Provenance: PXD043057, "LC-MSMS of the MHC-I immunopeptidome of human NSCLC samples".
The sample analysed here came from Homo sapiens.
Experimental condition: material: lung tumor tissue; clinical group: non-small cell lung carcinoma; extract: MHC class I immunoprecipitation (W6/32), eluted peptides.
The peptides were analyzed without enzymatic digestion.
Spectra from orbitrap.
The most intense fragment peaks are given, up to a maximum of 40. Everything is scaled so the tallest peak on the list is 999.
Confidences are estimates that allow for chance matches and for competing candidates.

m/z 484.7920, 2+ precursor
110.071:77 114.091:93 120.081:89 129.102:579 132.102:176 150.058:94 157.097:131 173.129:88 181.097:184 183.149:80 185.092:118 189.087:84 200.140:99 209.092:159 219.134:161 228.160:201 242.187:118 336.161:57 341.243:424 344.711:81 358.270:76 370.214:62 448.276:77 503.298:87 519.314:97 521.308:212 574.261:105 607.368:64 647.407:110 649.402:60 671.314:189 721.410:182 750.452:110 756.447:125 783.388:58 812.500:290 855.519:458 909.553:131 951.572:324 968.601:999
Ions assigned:
y1 +L	132.102
y2 +S	219.134
y4 +KT	448.276
y5 +A	519.314
y6 +K	647.407
b2 +[Gln->pyro-Glu]-QP	209.092
b5 +LKA	521.308
b6 +K	649.402
b7 +T	750.452
y1-H2O	114.091
b5-H2O	503.298
a2	181.097
Best candidate: [Gln->pyro-Glu]-QPLKAKTSL (prob. 99%)
Error: -0.8 ppm | Intensity explained: 22% | From protein: Triokinase/FMN cyclase (TKFC, Q3LXA3) | Location: 460-468 | Organism: Homo sapiens | Precursor neutral mass: 967.569 Da